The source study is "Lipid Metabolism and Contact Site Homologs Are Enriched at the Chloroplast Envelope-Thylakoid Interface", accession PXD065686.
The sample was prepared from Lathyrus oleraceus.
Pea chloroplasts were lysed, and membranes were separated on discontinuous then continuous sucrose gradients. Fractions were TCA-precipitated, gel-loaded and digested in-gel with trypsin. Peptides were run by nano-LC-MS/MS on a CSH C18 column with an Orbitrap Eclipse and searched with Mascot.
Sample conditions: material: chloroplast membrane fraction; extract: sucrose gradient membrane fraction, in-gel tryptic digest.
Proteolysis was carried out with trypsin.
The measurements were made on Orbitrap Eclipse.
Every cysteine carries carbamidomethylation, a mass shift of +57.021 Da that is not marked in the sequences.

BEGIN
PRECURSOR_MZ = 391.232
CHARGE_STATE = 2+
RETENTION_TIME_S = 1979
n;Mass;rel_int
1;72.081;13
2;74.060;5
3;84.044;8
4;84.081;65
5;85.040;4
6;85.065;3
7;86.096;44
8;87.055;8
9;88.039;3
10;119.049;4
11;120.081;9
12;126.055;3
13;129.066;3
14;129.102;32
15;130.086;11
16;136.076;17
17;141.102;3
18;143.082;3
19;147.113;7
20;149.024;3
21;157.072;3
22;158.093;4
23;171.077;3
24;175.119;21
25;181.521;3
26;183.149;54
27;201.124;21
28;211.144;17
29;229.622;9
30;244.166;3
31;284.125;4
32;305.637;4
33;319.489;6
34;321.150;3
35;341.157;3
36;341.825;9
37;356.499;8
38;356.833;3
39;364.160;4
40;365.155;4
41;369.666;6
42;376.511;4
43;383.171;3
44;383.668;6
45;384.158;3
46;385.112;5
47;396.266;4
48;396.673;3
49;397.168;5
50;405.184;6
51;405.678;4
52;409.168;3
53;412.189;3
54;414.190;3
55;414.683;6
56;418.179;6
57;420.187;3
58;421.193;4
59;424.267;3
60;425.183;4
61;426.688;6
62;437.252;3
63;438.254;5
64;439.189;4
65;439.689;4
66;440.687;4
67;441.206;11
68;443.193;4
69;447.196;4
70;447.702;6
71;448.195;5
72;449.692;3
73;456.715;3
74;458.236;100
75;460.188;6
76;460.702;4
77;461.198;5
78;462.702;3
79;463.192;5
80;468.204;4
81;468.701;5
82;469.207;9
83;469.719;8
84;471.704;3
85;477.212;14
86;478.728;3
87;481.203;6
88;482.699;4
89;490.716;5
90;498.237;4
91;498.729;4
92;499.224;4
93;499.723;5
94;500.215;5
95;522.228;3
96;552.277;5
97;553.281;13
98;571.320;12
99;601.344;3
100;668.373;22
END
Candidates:
#1 IPIPGER (prob. 0.90)
Mods: none
Chemical formula: C35H60N10O10
Monoisotopic mass: 780.4494 Da
Matched intensity: 36%
Backbone bonds with an ion: 4 of 6
Source protein: Plastoglobulin-1, chloroplastic (PG1, Q9ZP40)
Protein positions: 316-322
Peak assignments: Imm-E-H2O = 84.044, Imm-L/I = 86.096, y1-NH3 = 158.093, y1 = 175.119, a2 = 183.149, b2 = 211.144, y4^2 = 229.622, int(PGE) = 284.125, y4-NH3 = 441.206, y4 = 458.236, y5 = 571.320, y6 = 668.373